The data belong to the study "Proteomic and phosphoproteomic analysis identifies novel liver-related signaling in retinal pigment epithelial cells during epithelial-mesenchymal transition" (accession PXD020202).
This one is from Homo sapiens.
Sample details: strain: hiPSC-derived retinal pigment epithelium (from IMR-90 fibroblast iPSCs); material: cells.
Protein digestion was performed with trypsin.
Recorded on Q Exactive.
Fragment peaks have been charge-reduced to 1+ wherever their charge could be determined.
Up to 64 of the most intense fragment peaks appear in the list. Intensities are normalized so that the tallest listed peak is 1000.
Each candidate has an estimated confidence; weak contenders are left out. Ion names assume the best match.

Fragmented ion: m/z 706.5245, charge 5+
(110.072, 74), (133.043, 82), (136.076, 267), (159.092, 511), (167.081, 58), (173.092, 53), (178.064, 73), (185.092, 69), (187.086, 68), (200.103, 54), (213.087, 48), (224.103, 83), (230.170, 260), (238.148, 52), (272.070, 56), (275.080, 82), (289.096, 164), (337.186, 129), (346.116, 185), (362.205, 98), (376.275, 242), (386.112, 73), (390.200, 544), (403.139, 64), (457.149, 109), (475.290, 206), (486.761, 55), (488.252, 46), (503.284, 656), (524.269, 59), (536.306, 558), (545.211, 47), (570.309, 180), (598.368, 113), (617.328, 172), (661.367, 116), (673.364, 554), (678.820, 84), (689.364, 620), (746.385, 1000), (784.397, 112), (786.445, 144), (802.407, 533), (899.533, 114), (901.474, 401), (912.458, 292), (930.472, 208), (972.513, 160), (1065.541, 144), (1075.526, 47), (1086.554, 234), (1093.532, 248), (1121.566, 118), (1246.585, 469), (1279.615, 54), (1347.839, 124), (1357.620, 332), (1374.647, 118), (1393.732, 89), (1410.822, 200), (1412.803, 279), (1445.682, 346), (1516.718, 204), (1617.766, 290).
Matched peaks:
110.07 imm. H
133.04 imm. C(cam)
136.08 imm. Y
159.09 imm. W
167.08 PS-H2O internal
173.09 TA internal
185.09 PS internal
200.10 AQ internal
230.17 whole tag
275.08 C[Carbamidomethyl]N internal
289.10 C[Carbamidomethyl]Q internal
337.19 y3++
346.12 C[Carbamidomethyl]NA internal
362.21 a1
376.28 y1
390.20 b1
403.14 C[Carbamidomethyl]QN internal
475.29 a2
486.76 y6++
503.28 b2
536.31 y2
661.37 a3
673.36 y3
678.82 y9-H2O++
689.36 b3
746.39 b4
784.40 y4-H2O
802.41 y4
901.47 y5
912.46 b6-H2O
930.47 b6
972.51 y6
1065.54 a7
1075.53 b7-H2O
1086.55 y7
1093.53 b7
1246.59 y8
1279.62 b8
1357.62 y9-NH3
1374.65 y9
1445.68 y10
1516.72 y11
1617.77 y12
Best candidate: [TMT6plex]-C[Carbamidomethyl]IWGPSYWC[Carbamidomethyl]QNTETAAQC[Carbamidomethyl]NAVEHC[Carbamidomethyl]K[TMT6plex] [0.99]
Modified residues: a TMT 6/10/11-plex tag on the N-terminus, carbamidomethylation on C1, carbamidomethylation on C9, carbamidomethylation on C18, carbamidomethylation on C24 and a TMT 6/10/11-plex tag on K25; Intensity explained: 83%; Bonds covered: 19 of 24; Observed mass: 3527.586 Da